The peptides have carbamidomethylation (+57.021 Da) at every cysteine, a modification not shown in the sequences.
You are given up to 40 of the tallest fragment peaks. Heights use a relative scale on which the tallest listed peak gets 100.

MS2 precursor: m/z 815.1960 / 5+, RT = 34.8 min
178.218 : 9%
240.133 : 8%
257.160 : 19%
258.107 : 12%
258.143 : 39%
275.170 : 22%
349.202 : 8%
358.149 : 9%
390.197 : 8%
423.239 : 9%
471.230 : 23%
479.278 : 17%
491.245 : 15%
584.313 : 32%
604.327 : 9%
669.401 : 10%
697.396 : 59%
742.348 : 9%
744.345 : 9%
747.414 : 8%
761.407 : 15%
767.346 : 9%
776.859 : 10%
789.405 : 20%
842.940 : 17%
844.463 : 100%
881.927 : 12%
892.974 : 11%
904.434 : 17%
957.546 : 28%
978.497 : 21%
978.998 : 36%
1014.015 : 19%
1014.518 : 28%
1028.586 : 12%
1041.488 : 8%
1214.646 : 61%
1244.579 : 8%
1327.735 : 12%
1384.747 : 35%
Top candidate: NRAEILFLAADLGHYVGDAHM[+15.9949]PLHTSANHDGQLTDQK (almost certain, 99%)
Calculated mass: 4070.9657 Da
Mass error: -5.4 ppm
Share of listed intensity explained: 89%
Cleavages seen: 20 of 36
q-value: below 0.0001
Neutral mass: 4070.944 Da
Order taken from the database: N1-E4, A10-D11, V16-D18, H20-N28, G31-Q32, Q36-K37
Fragment assignments: 257.160 [y2-H2O+], 258.107 [int(AAD)], 258.143 [y2-NH3+], 275.170 [y2+], 349.202 [b6++], 358.149 [int(GHY)], 390.197 [y3+], 471.230 [b4+], 479.278 [b8++], 491.245 [y4+], 584.313 [b5+], 604.327 [y5+], 669.401 [a6+], 697.396 [b6+], 761.407 [b14++], 767.346 [y14-H2O++], 789.405 [y7+], 842.940 [b15++], 844.463 [b7+], 904.434 [y8+], 957.546 [b8+], 978.497 [b18++], 978.998 [b18++ isotope], 1014.015 [b19++], 1014.518 [b19++ isotope], 1028.586 [b9+], 1041.488 [y9+], 1214.646 [b11+], 1327.735 [b12+], 1384.747 [b13+]

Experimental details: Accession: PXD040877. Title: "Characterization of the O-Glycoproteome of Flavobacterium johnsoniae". Species: Flavobacterium johnsoniae UW101. Sample conditions: strain: UW101; material: soluble fraction; extract: SDS-PAGE gel bands, trypsin digest. Peptides were generated by digestion with trypsin. MS/MS acquired on Orbitrap Fusion Lumos.